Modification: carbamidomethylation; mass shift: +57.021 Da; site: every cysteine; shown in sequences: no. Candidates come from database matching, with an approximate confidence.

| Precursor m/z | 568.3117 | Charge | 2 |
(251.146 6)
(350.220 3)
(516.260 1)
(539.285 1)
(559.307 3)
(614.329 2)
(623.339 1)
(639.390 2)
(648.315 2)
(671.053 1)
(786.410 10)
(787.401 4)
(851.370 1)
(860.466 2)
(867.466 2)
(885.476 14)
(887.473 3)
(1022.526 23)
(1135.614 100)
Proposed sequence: IHVYTFVQ[+0.9840]K, probability 99%
Molecular formula: C55H82N12O14
Calculated mass: 1134.6073 Da
Error: +1.3 ppm
Share of listed intensity explained: 91%
Bonds covered: 6 of 8
Protein match: Ectonucleoside triphosphate diphosphohydrolase 5 (Entpd5, Q9WUZ9)
Taxon: Mus musculus
Ion assignments: 251.146 is b2; 350.220 is b3; 559.307 is parent-H2O++; 614.329 is b5; 623.339 is y5; 786.410 is y6; 860.466 is b7; 867.466 is y7-H2O; 885.476 is y7; 1022.526 is y8; 1135.614 is parent

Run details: Sample organism: Mus musculus. Experimental condition: material: kidney. Enzymatic digestion was performed using trypsin. Spectrometer: timsTOF Pro. The peak lists were processed by MaxQuant, which moves fragments of known charge to their 1+ m/z.